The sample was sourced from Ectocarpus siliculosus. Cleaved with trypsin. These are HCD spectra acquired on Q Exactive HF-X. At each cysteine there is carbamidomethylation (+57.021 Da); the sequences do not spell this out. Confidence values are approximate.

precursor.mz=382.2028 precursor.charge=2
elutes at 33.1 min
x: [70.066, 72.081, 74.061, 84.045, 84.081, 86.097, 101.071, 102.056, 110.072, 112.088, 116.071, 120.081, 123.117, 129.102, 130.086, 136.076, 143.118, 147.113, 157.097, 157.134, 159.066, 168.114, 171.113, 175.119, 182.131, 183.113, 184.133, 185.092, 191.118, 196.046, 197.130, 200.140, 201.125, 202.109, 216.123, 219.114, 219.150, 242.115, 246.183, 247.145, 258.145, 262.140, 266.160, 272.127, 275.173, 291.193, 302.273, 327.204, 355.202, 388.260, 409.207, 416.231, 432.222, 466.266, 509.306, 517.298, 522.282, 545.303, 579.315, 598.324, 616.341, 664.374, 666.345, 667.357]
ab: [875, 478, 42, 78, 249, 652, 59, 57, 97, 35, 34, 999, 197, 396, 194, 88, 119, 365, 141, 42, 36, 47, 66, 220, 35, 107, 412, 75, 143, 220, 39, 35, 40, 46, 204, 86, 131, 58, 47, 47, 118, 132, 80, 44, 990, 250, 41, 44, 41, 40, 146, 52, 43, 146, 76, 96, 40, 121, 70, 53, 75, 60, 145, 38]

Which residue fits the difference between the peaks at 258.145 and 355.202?
Here the gap is 97.057, a match for proline (P) with its residue mass of 97.053.

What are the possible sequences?
TVGPFDK
Posterior probability: 95%

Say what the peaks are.
y1 (147.113) | y2 (262.140) | y3 (409.207) | b2 (201.125) | b3 (258.145) | b4 (355.202) | y1-H2O (129.102) | y1-NH3 (130.086) | b2-H2O (183.113) | a1 (74.061) | a4 (327.204) | immonium P (70.066) | immonium V (72.081) | immonium K-NH3 (84.081) | immonium F (120.081)

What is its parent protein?
cGMP-dependent protein kinase (Esi_0127_0026, D7FJ47), residues 564 to 570.